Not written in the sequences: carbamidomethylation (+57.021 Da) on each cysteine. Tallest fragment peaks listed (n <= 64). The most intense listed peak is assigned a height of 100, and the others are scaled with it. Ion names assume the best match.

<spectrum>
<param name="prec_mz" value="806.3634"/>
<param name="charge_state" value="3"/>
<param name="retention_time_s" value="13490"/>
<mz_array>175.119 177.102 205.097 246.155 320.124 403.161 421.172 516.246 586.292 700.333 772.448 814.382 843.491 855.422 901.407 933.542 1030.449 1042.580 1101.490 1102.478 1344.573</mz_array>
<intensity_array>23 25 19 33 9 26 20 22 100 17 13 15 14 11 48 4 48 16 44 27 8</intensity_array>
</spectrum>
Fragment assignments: y1 +R 175.119 | y2 +A 246.155 | y5 +PNE 586.292 | y6 +N 700.333 | y7 +N 814.382 | y8 +S 901.407 | y9 +E 1030.449 | y10 +A 1101.490 | y12 +GW 1344.573 | b2 +GF 205.097 | b3 +D 320.124 | b4 +T 421.172 | b4-H2O 403.161 | b5-H2O 516.246 | a2 177.102
Possible identities:
1. GFDTIFTFGSGWAESNNPNEAR - secure, 99%
Chemical formula: C107H149N29O36
Precursor error: -1.5 ppm
Matched intensity: 84%
Cleavages seen: 12 of 21
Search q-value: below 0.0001
Taxon: Pseudomonas putida

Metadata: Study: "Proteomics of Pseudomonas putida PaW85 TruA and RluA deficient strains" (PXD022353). Sample organism: Pseudomonas putida KT2440. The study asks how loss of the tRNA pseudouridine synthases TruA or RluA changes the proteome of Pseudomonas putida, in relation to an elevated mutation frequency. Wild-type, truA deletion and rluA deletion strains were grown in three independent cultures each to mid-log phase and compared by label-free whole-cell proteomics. The proteins had been digested by trypsin. The instrument in this experiment was LTQ Orbitrap XL.